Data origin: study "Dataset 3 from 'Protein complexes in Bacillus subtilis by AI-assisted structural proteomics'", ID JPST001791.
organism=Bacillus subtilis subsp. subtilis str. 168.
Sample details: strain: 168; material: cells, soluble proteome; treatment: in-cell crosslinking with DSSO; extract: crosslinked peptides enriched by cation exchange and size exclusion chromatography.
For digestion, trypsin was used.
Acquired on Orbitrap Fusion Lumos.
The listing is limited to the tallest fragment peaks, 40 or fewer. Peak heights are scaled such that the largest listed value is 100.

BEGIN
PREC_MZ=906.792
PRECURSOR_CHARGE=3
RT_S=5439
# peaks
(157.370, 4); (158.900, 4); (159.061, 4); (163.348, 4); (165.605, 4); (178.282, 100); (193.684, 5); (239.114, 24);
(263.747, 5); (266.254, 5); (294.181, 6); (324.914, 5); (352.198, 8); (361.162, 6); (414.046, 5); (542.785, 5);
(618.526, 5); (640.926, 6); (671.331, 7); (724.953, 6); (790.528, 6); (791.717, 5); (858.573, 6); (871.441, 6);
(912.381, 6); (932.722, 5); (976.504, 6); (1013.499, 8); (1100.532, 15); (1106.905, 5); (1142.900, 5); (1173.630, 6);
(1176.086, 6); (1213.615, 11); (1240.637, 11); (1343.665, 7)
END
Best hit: THLQDATPLTLGQEISGWVHMLDR
Confidence: 90%
Formula: C119H188N34O37S | Theoretical neutral mass: 2717.3595 Da | Matched intensity: 31% | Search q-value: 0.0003 | Source protein: Fumarate hydratase class II (fumC, P07343) | Measured neutral mass: 2717.354 Da | Order taken from the database: T1-H2, Q4-T7, P8-L9, T10-E14, G17-V19, H20-R24
Marked peaks:
ion	m/z
y5	671.331
y8 +GWV	1013.499
y9 +S	1100.532
y10 +I	1213.615
y15++	871.441
y17++ +PL	976.504
y22++	1240.637
b2 +TH	239.114
b3 +L	352.198
b11-H2O	1173.630